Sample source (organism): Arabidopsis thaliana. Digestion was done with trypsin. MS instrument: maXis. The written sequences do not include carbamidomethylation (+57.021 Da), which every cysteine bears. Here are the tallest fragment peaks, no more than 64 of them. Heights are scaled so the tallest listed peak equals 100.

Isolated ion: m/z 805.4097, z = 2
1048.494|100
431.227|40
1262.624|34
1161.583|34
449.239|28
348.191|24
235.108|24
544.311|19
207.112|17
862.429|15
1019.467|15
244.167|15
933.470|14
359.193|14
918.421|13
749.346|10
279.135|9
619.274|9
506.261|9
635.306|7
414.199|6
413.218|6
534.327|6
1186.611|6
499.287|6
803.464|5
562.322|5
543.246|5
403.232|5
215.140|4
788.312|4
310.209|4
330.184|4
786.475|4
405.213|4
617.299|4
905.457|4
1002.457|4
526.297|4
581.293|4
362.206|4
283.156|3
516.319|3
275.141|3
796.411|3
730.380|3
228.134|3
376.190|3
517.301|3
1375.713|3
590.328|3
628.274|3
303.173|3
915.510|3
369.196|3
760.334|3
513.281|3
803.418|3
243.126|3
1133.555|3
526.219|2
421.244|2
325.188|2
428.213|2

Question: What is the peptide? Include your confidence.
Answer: SFLTLN[Deamidated]ALNEFDPK - 0.99

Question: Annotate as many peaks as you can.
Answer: {"y9": 1048.494, "b4-18": 431.227, "y11": 1262.624, "y10": 1161.583, "b4": 449.239, "b3": 348.191, "b2": 235.108, "b5-18": 544.311, "a2": 207.112, "y7": 862.429, "y2": 244.167, "y8": 933.470, "y3": 359.193, "y6": 749.346, "y4": 506.261, "y5": 635.306, "internal-N[Deamidated]ALN": 414.199, "a5": 534.327, "b5": 562.322, "internal-LT": 215.140, "b3-18": 330.184, "y5-18": 617.299, "y10^2": 581.293, "internal-FLT": 362.206, "parent-18^2": 796.411, "b7-18": 730.380, "internal-LN": 228.134, "y12": 1375.713, "a4": 421.244, "internal-ALNE": 428.213}